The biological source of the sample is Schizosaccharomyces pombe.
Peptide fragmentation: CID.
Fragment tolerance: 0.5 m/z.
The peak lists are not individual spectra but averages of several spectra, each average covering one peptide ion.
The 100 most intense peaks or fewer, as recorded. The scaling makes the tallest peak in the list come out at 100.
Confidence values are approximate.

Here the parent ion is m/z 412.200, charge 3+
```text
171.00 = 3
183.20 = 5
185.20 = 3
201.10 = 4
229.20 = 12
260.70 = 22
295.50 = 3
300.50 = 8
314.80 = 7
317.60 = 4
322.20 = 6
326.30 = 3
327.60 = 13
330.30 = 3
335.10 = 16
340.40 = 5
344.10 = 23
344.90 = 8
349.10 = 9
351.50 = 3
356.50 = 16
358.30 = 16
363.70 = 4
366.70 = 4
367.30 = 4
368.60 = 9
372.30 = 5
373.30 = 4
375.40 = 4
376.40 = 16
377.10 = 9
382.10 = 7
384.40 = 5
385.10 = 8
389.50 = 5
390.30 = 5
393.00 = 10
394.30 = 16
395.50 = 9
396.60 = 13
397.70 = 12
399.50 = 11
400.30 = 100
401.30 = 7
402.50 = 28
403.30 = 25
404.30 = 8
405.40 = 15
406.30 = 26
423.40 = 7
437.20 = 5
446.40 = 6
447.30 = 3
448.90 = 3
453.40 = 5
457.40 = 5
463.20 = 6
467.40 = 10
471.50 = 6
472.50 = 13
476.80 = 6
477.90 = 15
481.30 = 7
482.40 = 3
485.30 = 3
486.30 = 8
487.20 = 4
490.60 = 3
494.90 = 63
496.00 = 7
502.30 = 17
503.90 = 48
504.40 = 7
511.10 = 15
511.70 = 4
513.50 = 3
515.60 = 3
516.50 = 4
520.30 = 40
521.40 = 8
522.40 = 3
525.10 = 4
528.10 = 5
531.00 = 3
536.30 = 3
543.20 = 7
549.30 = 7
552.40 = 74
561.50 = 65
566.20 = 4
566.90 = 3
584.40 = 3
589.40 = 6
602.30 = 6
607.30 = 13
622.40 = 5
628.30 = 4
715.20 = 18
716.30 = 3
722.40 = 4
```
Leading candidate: LDDHFSPTFR
ID confidence: confident, 99%
Alternative assignments: none in contention
Chemical formula: C56H79N15O17; Intensity explained: 38%; From protein: Serine/threonine-protein kinase sid1 (sid1, O14305); Residues: 225-234; Protein's organism: Schizosaccharomyces pombe
Ions assigned: 229.20 b2, 260.70 y4²⁺, 322.20 y2, 344.10 b3, 358.30 b6²⁺, 494.90 y8-H2O²⁺, 502.30 y4-H2O, 503.90 y8²⁺, 520.30 y4, 521.40 y4 isotope, 552.40 y9-H2O²⁺, 561.50 y9²⁺, 607.30 y5, 628.30 b5, 715.20 b6, 716.30 b6 isotope